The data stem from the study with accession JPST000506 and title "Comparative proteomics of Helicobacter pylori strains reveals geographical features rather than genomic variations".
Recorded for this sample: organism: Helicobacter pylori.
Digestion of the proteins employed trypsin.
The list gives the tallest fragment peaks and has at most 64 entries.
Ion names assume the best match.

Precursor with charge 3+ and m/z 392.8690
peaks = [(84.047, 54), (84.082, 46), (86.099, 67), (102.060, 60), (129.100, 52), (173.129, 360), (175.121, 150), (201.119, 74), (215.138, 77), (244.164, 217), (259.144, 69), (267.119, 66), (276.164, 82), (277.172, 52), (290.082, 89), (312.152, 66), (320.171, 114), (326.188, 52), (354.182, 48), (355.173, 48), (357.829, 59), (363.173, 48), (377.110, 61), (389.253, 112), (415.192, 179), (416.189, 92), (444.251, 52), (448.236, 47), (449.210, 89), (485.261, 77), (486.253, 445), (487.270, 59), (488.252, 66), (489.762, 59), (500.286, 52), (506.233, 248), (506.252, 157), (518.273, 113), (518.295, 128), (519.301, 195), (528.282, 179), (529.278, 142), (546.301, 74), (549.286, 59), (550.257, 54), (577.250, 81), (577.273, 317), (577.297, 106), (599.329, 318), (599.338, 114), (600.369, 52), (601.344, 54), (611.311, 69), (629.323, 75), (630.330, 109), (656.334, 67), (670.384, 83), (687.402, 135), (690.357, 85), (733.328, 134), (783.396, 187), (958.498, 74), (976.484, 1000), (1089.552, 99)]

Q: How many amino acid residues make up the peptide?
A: 10 amino acid residues.

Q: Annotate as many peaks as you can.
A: 84.05 (imm(E-H2O)) | 84.08 (imm(K-NH3)) | 86.10 (imm(L/I)) | 129.10 (y1-H2O) | 173.13 (a2) | 201.12 (b2) | 244.16 (y2) | 377.11 (int. C(+57.02)ES) | 444.25 (int. ESVK) | 600.37 (y5) | 670.38 (y6-NH3) | 687.40 (y6) | 976.48 (y8) | 1089.55 (y9)

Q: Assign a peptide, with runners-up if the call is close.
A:
  SLC(+57.02)ESVKEPK, secure, 98%